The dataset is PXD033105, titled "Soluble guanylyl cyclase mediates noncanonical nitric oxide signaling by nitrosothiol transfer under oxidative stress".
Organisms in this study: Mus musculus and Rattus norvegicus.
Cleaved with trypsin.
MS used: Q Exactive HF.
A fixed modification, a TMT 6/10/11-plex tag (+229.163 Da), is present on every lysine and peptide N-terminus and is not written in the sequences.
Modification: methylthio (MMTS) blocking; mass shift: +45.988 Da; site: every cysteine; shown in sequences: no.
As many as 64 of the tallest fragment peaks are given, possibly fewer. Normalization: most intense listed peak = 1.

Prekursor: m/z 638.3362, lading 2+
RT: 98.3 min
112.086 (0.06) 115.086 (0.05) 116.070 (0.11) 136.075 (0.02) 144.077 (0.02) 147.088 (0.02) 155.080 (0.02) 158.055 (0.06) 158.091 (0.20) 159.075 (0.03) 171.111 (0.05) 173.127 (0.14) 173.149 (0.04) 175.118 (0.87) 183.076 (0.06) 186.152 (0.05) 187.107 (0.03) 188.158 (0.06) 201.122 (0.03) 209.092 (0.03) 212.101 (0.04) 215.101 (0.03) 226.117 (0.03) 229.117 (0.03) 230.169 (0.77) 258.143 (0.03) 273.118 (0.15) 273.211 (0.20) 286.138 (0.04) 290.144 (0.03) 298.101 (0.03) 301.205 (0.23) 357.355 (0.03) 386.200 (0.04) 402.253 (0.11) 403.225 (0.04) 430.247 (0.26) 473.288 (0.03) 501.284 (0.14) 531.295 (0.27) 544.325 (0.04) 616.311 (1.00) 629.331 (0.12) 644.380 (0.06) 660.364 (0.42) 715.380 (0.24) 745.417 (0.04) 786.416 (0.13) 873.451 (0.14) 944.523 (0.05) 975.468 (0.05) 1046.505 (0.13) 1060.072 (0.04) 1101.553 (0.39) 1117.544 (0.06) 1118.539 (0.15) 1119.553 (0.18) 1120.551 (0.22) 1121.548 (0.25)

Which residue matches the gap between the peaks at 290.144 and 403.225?
Observed difference: 113.081. Matching residue: leucine or isoleucine (L/I). Residue mass: 113.084.

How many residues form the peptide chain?
Length: 10 residues.

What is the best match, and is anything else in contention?
AEADVASLN(deam)R, 0.99

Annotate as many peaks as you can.
Imm-R-NH3 = 112.086, y1-NH3 = 158.091, internal-AS = 159.075, internal-VA = 171.111, internal-SL-CO = 173.127, y1 = 175.118, internal-DV-CO = 187.107, internal-SL = 201.122, internal-DV = 215.101, internal-LN(deam) = 229.117, tag ion = 230.169, internal-VAS = 258.143, y2-NH3 = 273.118, a1 = 273.211, internal-ADV = 286.138, y2 = 290.144, b1 = 301.205, y3-NH3 = 386.200, a2 = 402.253, y3 = 403.225, b2 = 430.247, a3 = 473.288, b3 = 501.284, b4 = 616.311, precursor-H2O++ = 629.331, y6 = 660.364, b5 = 715.380, b6 = 786.416, b7 = 873.451, y9 = 975.468, b9 = 1101.553

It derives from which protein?
Tropomyosin beta chain (Tpm2, P58774, Mus musculus), residues 81 to 90 (not unique: other genes encoding it, 3).